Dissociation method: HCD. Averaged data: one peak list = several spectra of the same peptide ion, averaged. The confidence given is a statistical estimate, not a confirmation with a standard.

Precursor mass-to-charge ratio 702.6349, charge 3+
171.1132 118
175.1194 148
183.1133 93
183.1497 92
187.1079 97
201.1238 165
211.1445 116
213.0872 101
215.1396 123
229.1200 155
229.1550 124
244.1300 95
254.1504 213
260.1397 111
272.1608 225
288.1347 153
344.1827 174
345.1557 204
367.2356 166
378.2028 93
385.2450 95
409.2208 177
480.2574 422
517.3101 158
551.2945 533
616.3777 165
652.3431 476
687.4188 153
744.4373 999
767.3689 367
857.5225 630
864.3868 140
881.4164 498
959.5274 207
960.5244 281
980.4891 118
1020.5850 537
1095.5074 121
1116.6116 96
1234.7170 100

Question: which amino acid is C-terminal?
Arginine (R)

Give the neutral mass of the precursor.
The m/z less the proton mass (1.00728), all multiplied by 3, is 2104.883 Da.

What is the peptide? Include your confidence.
LDFC[+305.0682]NLDVNDTAAFSR
Probability correct: 99%

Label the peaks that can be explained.
y5: 551.2945
y8: 881.4164
y6: 652.3431
y4: 480.2574
y7: 767.3689
y3: 409.2208
a2: 201.1238
b2: 229.1200
y1: 175.1194
y8-NH3: 864.3868
y10: 1095.5074
y9: 980.4891
int TAA: 244.1300

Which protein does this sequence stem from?
Glucose-6-phosphate 1-dehydrogenase (zwf, P0AC53), residues 86 to 101.

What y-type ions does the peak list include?
y1, y3, y4, y5, y6, y7, y8, y9 and y10.

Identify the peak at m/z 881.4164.
The identity of the m/z 881.4164 peak is y8: the last 8 residues (NDTAAFSR), charge 1+.

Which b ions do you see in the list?
b2.